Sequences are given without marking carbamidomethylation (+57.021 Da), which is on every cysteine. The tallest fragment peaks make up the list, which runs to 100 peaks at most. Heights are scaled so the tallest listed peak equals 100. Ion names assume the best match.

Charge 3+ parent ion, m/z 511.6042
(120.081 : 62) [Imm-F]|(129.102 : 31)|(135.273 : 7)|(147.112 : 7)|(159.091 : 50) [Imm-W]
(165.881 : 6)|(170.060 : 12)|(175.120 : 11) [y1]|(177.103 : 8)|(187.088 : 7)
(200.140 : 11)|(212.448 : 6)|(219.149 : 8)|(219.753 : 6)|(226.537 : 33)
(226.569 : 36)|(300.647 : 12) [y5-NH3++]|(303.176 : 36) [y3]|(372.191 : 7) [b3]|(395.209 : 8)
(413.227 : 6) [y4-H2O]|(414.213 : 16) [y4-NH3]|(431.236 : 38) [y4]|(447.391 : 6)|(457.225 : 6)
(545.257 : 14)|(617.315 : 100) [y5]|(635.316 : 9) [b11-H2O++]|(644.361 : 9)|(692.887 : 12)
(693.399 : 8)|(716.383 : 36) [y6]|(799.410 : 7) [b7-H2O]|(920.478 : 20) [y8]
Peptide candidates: {"EKNIQGFVWQGAR": "99%"}
Molecular formula: C69H105N21O19
Calculated mass: 1531.7896 Da
Explained intensity: 63%
Cleavages seen: 7 of 12
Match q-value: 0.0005
Protein: Carbohydrate ABC transporter substrate-binding protein, CUT1 family (SAMN02745226_00049, A0A1M7RR52)
Neutral mass: 1531.791 Da
Stretches of unproven order: E1-N3, I4-Q5, G6-F7, G11-A12

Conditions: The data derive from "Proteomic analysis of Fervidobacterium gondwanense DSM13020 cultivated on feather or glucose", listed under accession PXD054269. The sample is from Fervidobacterium gondwanense DSM 13020. Cleaved with trypsin. Data were collected on Orbitrap Exploris 480.